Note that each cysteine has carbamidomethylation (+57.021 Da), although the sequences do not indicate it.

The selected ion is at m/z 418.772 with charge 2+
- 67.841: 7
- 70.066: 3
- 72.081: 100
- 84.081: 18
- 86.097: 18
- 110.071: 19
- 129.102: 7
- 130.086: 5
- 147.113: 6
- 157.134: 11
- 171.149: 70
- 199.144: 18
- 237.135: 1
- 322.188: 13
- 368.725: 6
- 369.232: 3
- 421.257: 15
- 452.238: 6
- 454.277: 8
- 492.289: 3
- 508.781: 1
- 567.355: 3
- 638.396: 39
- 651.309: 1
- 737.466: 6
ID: VVAIHVAK, 0.99
Formula: C39H69N11O9
Bond coverage: 5 of 7
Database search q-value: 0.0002
From protein: Pyruvate carboxylase subunit B (pycB, Q88C37)
Protein positions: 580-587
Measured neutral mass: 835.529 Da
Identified fragments: 72.081: V immonium; 171.149: a2; 638.396: y6; 110.071: H immonium; 84.081: K-NH3 immonium; 199.144: b2; 86.097: L/I immonium; 421.257: internal-VAIH; 322.188: internal-AIH; 454.277: y4; 129.102: y1-H2O; 147.113: y1; 737.466: y7; 130.086: y1-NH3; 567.355: y5; 369.232: y7²⁺; 237.135: internal-HV

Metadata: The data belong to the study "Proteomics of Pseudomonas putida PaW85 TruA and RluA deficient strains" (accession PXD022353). Origin (species): Pseudomonas putida KT2440. Sample details: strain: PaW85 (KT2440 isogenic); material: whole cells; genotype: truA deletion; medium: M9 glucose + casamino acids; time: mid-log phase. The peptides result from digestion with trypsin. Instrument of acquisition: LTQ Orbitrap XL.